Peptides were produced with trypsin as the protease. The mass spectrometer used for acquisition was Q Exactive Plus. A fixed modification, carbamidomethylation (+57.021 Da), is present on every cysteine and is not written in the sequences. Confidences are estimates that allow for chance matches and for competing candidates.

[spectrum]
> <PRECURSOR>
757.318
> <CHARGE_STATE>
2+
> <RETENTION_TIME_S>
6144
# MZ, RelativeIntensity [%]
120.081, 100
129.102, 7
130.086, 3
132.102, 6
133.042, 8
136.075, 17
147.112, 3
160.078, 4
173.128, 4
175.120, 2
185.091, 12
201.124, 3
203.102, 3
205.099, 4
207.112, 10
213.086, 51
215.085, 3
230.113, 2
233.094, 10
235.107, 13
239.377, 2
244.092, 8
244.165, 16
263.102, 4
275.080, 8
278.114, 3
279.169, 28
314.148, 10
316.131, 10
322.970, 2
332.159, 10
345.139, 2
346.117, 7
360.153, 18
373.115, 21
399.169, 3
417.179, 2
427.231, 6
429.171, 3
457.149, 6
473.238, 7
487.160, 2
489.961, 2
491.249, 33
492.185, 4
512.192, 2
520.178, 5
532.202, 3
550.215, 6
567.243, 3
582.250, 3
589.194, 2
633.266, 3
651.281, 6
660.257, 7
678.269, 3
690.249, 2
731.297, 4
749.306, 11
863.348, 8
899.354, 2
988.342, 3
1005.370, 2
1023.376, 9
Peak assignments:
y(1) +L	132.10
y(2) +F	279.17
y(4) +PD	491.25
y(5) +C	651.28
b(2) +MT	233.09
b(5) +TTD	550.22
b(6) +Q	678.27
b(7) +A	749.31
b(8) +N	863.35
b(9) +C	1023.38
y(4)-H2O	473.24
y(5)-H2O	633.27
b(2)-H2O	215.09
b(3)-H2O	316.13
b(4)-H2O	417.18
b(5)-H2O	532.20
b(6)-H2O	660.26
b(7)-H2O	731.30
b(9)-H2O	1005.37
a(2)	205.10
internal PD-CO	185.09
internal TT	203.10
internal PD	213.09
internal DF-CO	235.11
internal DQ	244.09
internal DF	263.10
internal NC	275.08
internal TDQ	345.14
internal ANC	346.12
internal PDF	360.15
internal CPD	373.12
internal DQAN	429.17
internal NCPD	487.16
immonium F	120.08
immonium C(cam)	133.04
Candidates, best first:
1. MTTTDQANCPDFL - 99%
PTMs: only the fixed ones
Formula: C62H96N16O24S2
Calculated mass: 1512.6225 Da
Share of listed intensity explained: 75%
Neutral mass: 1512.621 Da